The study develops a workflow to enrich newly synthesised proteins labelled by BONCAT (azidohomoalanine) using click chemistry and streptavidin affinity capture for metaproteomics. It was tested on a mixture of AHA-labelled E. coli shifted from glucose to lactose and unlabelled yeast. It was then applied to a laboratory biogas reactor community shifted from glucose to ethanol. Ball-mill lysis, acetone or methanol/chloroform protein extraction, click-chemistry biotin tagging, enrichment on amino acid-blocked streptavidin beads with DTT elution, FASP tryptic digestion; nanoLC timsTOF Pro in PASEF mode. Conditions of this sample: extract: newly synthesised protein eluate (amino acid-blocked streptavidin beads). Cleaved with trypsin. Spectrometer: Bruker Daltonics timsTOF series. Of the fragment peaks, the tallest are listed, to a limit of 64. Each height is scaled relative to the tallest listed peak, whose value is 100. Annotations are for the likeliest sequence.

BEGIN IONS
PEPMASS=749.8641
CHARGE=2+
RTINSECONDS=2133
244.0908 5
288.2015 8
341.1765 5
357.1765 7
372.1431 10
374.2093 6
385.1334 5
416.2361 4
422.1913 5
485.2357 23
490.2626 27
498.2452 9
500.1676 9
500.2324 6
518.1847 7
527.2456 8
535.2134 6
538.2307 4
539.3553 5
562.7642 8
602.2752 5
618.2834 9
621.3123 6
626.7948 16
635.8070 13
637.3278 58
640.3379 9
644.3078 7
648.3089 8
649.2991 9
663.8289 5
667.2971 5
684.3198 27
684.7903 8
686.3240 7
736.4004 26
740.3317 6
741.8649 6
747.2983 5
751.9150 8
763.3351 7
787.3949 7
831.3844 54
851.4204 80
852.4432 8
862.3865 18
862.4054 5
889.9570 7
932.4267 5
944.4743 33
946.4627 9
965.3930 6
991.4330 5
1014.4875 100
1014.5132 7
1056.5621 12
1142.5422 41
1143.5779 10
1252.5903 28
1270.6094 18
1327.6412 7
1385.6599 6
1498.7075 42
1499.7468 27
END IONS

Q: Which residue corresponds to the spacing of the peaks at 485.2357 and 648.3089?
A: Peak-to-peak difference 163.0732; matches tyrosine (Y), residue mass 163.0633.

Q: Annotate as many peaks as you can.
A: 288.2015 -> y2, 490.2626 -> y4, 637.3278 -> y5, 736.4004 -> y6, 851.4204 -> y7, 1014.4875 -> y8, 1142.5422 -> y9, 1270.6094 -> y10, 635.8070 -> y10++, 1385.6599 -> y11, 357.1765 -> b3, 485.2357 -> b4, 648.3089 -> b5, 763.3351 -> b6, 862.3865 -> b7, 562.7642 -> y9-H2O++, 1252.5903 -> y10-H2O, 626.7948 -> y10-H2O++, 684.3198 -> y11-H2O++, 991.4330 -> b8-H2O, 244.0908 -> internal-DQ, 535.2134 -> internal-DQQY

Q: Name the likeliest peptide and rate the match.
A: IDQQYDVFSDIR
ID confidence: 99%

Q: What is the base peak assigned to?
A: The ion y8 gives the peak at m/z 1014.4875; it corresponds to the last 8 residues (YDVFSDIR), charge 1+.

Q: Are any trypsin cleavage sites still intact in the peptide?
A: None present.

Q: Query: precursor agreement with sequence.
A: Against the calculated m/z of 749.8623, the error is +2.5 ppm.

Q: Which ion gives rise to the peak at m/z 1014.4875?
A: m/z 1014.4875 is assigned as y8, that is, the last 8 residues (YDVFSDIR), charge 1+.